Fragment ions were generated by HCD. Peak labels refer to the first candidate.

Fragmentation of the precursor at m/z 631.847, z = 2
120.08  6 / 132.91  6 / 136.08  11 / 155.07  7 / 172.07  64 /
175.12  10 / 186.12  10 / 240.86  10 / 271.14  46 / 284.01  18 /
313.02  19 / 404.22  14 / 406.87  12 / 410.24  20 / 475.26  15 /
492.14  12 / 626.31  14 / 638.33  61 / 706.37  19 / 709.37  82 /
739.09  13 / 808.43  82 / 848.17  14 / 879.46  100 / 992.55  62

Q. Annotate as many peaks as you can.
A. Imm-Y (136.08) | b2 (172.07) | y1 (175.12) | b3 (271.14) | y3 (404.22) | y4 (475.26) | y5 (638.33) | y6 (709.37) | y7 (808.43) | y8 (879.46) | y9 (992.55)

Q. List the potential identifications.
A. GNVLAVAYATQR (confidence 99%)

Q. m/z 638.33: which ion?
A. mz=638.33; ion=y5; description=the last 5 residues (YATQR), charge 1+

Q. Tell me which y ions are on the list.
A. y1, y3, y4, y5, y6, y7, y8 and y9.

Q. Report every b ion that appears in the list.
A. b2 and b3.

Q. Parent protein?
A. Dipeptidyl peptidase 3 (DPP3, Q9NY33), residues 410 to 421.